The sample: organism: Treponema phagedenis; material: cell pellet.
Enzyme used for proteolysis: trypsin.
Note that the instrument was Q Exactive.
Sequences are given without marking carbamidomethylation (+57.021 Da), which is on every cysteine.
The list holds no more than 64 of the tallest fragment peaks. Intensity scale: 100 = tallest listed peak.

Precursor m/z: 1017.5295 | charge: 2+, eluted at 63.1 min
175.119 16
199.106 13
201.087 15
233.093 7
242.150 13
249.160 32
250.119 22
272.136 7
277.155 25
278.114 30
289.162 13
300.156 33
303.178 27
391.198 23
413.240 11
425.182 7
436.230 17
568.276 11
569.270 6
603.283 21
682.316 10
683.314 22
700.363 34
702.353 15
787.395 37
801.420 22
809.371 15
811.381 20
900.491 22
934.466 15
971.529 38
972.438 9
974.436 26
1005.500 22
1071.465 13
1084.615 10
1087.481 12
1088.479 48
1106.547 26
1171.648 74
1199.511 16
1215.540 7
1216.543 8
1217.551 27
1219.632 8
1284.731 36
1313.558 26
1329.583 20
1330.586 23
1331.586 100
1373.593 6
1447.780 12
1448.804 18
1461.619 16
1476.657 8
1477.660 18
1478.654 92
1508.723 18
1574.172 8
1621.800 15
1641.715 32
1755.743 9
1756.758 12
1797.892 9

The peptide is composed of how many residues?
20 residues long.

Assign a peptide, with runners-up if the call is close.
#1 AEVILSSDITAFSPNGDGIK (high, 99%)

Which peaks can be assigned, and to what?
201.09 -> b2, 300.16 -> b3, 413.24 -> b4, 700.36 -> y7, 787.40 -> y8, 934.47 -> y9, 1005.50 -> y10, 1106.55 -> y11, 1219.63 -> y12, 1508.72 -> y15, 1621.80 -> y16

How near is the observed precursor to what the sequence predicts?
Calc. m/z 1017.5231, error +6.3 ppm.

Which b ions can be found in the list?
b2, b3 and b4.

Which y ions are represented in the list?
y7, y8, y9, y10, y11, y12, y15 and y16.